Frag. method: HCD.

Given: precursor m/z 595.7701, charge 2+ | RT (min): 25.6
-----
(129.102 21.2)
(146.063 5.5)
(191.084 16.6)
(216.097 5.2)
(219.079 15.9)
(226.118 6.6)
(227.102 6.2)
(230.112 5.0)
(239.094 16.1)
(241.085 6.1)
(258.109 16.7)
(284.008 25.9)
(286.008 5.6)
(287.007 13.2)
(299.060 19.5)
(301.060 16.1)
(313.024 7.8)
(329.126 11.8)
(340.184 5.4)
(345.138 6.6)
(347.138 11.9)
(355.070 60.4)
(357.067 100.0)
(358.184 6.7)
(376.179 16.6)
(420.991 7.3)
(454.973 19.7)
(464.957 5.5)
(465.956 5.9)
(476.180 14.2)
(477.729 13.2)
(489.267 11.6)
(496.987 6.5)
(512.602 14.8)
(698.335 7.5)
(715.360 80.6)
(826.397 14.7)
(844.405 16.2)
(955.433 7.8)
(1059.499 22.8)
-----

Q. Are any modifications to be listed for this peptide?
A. No reportable modification.

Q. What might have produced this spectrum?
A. MSQEPEINKD (99%)

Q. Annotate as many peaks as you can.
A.
- a2, 191.084
- b2, 219.079
- b3-H2O, 329.126
- internal-PEI, 340.184
- internal-SQE, 345.138
- b3, 347.138
- y6 2+, 358.184
- y3, 376.179
- b4, 476.180
- y8-H2O 2+, 477.729
- y4, 489.267
- y6-NH3, 698.335
- y6, 715.360
- y7-H2O, 826.397
- y7, 844.405
- y8-NH3, 955.433
- y9, 1059.499

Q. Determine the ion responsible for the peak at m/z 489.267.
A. m/z 489.267 is due to y4, that is, the last 4 residues (INKD), charge 1+.